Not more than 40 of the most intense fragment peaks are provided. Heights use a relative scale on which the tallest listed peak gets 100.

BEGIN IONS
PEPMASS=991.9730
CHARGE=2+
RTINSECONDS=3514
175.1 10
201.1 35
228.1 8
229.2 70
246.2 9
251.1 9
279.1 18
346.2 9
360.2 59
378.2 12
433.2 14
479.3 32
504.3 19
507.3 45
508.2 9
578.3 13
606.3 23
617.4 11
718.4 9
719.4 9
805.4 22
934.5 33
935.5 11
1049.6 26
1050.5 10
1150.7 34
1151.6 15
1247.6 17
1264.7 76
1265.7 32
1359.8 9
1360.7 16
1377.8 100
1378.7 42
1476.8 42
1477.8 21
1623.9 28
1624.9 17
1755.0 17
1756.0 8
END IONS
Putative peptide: PMMFVLNTDESTIASGNR
Conf.: confident
Modifications: none | Chemical formula: C83H135N23O29S2 | Calculated monoisotopic mass: 1981.9237 Da | Precursor mass error: +3.9 ppm | Bond coverage: 13 of 17 | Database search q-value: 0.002 | From protein: GTP binding protein, putative (28H13.470, Q586V0) | Position in protein: 205-222 | Protein's organism: Trypanosoma brucei
Peaks accounted for: 175.1 y1+, 201.1 a2+, 229.2 b2+, 346.2 y3+, 360.2 b3+, 433.2 y4+, 479.3 a4+, 504.3 y5+, 507.3 b4+, 508.2 b4+ isotope, 578.3 a5+, 606.3 b5+, 617.4 y6+, 718.4 y7+, 719.4 b6+, 805.4 y8+, 934.5 y9+ or b8+, 1049.6 y10+ or b9+, 1150.7 y11+, 1151.6 y11+ isotope, 1247.6 b11-H2O+ or y12-NH3+, 1264.7 y12+, 1359.8 y13-H2O+, 1360.7 y13-NH3+, 1377.8 y13+, 1378.7 y13+ isotope, 1476.8 y14+, 1477.8 y14+ isotope, 1623.9 y15+, 1624.9 y15+ isotope, 1755.0 y16+, 1756.0 y16+ isotope

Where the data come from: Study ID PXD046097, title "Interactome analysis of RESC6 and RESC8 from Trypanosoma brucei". The biological source of the sample is Trypanosoma brucei. Experimental condition: strain: procyclic form 29-13; material: mitochondrial extract; extract: streptavidin pulldown of biotinylated proteins; genotype: RESC6-TurboID, RESC14 RNAi. The digest was prepared with trypsin. Acquired on Orbitrap Fusion Lumos with HCD. MS2 resolution: low (0.5 m/z tolerance).